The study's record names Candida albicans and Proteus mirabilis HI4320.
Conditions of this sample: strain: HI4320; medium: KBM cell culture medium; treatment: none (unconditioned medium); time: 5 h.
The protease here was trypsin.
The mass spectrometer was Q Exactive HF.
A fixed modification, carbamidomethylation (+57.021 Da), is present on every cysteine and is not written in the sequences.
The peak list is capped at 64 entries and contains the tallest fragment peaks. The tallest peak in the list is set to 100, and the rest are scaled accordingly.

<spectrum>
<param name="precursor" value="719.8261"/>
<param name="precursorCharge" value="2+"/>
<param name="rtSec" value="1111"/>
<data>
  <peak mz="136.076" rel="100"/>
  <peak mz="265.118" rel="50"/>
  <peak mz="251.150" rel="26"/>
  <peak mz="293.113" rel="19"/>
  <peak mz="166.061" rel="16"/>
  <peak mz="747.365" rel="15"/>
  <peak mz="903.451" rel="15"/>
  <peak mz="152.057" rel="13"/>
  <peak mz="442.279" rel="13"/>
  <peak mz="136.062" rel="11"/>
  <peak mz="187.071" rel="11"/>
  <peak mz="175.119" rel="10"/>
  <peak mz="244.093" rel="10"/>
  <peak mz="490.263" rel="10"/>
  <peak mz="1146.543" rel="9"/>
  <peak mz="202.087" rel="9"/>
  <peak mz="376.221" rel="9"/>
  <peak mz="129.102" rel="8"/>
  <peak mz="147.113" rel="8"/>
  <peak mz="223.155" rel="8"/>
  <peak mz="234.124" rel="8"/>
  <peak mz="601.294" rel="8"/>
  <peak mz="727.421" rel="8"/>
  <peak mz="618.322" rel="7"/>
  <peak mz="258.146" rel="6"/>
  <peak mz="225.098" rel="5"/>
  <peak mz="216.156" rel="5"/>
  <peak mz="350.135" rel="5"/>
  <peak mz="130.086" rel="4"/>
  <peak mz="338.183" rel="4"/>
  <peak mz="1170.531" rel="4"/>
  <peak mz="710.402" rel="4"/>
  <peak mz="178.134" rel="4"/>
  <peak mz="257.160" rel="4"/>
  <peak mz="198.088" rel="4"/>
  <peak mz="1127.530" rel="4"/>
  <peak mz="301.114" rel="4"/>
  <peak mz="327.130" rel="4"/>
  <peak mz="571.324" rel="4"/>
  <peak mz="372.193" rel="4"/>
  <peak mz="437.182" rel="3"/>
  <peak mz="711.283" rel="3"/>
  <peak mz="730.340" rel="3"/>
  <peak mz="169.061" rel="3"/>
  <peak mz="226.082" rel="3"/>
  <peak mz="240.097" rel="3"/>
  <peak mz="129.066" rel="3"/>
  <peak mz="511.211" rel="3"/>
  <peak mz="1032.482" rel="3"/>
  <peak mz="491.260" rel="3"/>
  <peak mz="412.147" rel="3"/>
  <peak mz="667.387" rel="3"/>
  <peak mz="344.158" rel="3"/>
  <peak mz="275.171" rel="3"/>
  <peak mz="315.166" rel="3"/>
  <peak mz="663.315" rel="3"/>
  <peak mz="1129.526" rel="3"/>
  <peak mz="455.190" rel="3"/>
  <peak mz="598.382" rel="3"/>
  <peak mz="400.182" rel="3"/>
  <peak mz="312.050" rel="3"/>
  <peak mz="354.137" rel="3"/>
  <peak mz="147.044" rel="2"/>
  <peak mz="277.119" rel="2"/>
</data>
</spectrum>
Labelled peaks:
- 129.102: y1-18
- 130.086: y1-17
- 136.076: imm Y
- 147.113: y1
- 169.061: internal EG-18
- 187.071: internal EG
- 226.082: internal EGG-18
- 244.093: internal EGG
- 257.160: y2-18
- 258.146: y2-17
- 265.118: a2
- 275.171: y2
- 293.113: b2
- 301.114: internal GGEG
- 344.158: internal QNT
- 350.135: b3
- 376.221: y3
- 490.263: y4
- 601.294: y5-17
- 618.322: y5
- 730.340: y6-17
- 747.365: y6
- 903.451: y8
- 1129.526: y11-17
- 1146.543: y11
Ranked matches:
1. YEGGEGVEQNTQK, confident, 99%
Modifications: none
Elemental formula: C59H91N17O25
Theoretical neutral mass: 1437.6372 Da
Precursor mass error: +0.3 ppm
Intensity explained: 60%
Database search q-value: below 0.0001
From protein: Exported protein (PMI0007, B4F2V3)
Location: 51-63
Protein's organism: Proteus mirabilis
Precursor neutral mass: 1437.638 Da
Residues the ladder does not order: Y1-E2, G4-E5, G6-V7
Likely co-fragmented peptide: IHSEEDERPIGR, charge 2, m/z 719.36; its peaks: y1 175.119, b2 251.150, b3 338.183, y4 442.279, y5 598.382, y6 727.421